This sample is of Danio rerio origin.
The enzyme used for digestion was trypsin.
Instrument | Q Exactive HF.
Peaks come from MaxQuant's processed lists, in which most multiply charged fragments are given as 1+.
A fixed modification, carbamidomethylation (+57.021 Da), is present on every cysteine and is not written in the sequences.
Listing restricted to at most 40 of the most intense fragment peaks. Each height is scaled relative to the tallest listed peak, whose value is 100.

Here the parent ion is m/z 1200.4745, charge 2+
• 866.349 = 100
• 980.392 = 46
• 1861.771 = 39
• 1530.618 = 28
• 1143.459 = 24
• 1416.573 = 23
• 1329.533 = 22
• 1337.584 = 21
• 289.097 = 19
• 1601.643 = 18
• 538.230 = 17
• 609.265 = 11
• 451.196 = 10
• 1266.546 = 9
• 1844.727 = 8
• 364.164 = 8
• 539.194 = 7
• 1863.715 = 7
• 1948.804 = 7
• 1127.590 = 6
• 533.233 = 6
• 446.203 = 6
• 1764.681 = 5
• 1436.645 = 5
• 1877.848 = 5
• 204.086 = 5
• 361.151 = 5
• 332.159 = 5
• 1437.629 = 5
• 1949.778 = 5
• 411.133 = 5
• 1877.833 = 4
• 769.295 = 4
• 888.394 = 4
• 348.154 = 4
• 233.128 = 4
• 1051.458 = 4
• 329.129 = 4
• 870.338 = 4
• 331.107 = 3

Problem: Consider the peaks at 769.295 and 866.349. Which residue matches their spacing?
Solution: The two peaks differ by 97.054; this matches proline (P), residue mass 97.053.

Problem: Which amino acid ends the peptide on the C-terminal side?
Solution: K, lysine.

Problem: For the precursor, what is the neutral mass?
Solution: Using (m/z − 1.00728) × 2, the mass is 2398.934 Da.

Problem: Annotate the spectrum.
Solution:
* 364.164 = y3 +CGK
* 451.196 = y4 +S
* 538.230 = y5 +S
* 609.265 = y6 +A
* 769.295 = y7 +C
* 866.349 = y8 +P
* 980.392 = y9 +N
* 1143.459 = y10 +Y
* 1329.533 = y11 +W
* 1416.573 = y12 +S
* 1530.618 = y13 +N
* 1601.643 = y14 +A
* 1764.681 = y15 +Y
* 1861.771 = y16 +P
* 1948.804 = y17 +S
* 289.097 = b3 +GAC
* 539.194 = b5 +YS
* 870.338 = b8 +PYA
* 1949.778 = b17
* 1844.727 = b16-H2O
* 329.129 = int. PCA
* 332.159 = int. PYA
* 348.154 = int. YSP
* 411.133 = int. CYS
* 446.203 = int. PYAN
* 533.233 = int. PYANS

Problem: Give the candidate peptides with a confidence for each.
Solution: GACYSPYANSWYNPCASSCGK [firm, 99%]

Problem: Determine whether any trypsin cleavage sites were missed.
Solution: No.

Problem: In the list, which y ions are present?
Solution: y3, y4, y5, y6, y7, y8, y9, y10, y11, y12, y13, y14, y15, y16 and y17.

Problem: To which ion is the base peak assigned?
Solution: m/z 866.349, ion y8, the last 8 residues (PCASSCGK), charge 1+.

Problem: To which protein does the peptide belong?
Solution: Protein-glutamine gamma-glutamyltransferase K (tgm1l2, A0AC58IMJ0), residues 29 to 49.